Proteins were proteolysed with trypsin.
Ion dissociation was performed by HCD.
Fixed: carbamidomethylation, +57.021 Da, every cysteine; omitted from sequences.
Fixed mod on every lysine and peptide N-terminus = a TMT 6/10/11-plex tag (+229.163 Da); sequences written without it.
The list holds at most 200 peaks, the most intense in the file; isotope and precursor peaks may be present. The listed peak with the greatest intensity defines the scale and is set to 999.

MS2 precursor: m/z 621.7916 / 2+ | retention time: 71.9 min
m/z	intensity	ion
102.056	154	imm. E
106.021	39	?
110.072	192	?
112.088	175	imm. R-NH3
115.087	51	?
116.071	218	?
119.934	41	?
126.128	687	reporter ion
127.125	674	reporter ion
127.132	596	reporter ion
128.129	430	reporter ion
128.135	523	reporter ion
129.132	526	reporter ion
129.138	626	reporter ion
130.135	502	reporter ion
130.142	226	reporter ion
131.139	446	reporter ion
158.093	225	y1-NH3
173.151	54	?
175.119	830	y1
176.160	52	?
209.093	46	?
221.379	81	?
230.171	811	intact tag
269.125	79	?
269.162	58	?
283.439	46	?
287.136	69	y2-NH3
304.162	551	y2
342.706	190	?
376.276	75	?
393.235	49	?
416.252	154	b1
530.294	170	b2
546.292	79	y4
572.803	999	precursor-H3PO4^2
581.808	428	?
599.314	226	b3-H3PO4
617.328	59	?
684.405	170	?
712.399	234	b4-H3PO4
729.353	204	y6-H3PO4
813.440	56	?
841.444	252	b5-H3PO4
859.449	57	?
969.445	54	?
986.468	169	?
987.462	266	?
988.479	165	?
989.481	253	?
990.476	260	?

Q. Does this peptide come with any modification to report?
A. Yes, it bears phosphorylation on S3.

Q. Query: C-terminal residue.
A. Arginine [R].

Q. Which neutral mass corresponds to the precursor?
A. Neutral mass = 2 × (m/z − 1.00728) = 1241.569 Da.

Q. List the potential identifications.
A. WNS[Phospho]IEER
Probability: 0.99

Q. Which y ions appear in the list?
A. y1, y2 and y4.